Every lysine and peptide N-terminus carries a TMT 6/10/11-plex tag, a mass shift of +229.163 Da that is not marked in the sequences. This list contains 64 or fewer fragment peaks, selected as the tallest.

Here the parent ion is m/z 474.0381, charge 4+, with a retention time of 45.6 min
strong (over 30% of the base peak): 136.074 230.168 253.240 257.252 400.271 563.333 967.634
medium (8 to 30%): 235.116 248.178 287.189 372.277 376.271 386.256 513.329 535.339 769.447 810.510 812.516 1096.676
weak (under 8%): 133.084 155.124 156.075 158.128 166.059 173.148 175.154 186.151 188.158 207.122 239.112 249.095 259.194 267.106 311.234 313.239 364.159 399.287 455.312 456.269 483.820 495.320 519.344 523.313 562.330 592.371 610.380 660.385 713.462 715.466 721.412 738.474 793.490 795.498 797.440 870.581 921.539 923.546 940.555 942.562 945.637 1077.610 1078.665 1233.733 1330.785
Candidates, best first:
* GIYPHEPKHK	almost certain
Mods: only the fixed ones
Theoretical neutral mass: 1892.1241 Da
Explained intensity: 60%
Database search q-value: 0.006
Taxon: Homo sapiens
Precursor neutral mass: 1892.123 Da
Identified fragments: imm Y = 136.074, int. PH-CO = 207.122, whole tag = 230.168, int. PH = 235.116, int. HE-CO = 239.112, int. HE-H2O = 249.095, a1 = 259.194, int. HE = 267.106, b1 = 287.189, int. PHE = 364.159, a2 = 372.277, y1 = 376.271, b2 = 400.271, int. PK = 455.312, y2-H2O = 495.320, y2 = 513.329, a3 = 535.339, b3 = 563.333, int. PKH = 592.371, b4 = 660.385, int. HEPK = 721.412, a5 = 769.447, b5 = 797.440, y3 = 870.581, y4 = 967.634, y5-H2O = 1078.665, y5 = 1096.676, y6 = 1233.733, y7 = 1330.785

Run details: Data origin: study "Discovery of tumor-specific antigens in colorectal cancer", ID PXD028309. organism=Homo sapiens. The sample: material: cells; strain: RKO; clinical group: colorectal carcinoma; extract: MHC class I immunoprecipitation (W6/32); tmt channels: four technical replicates of one cell line (126-129). The proteins were cleaved with trypsin. Which instrument? Orbitrap Exploris 480.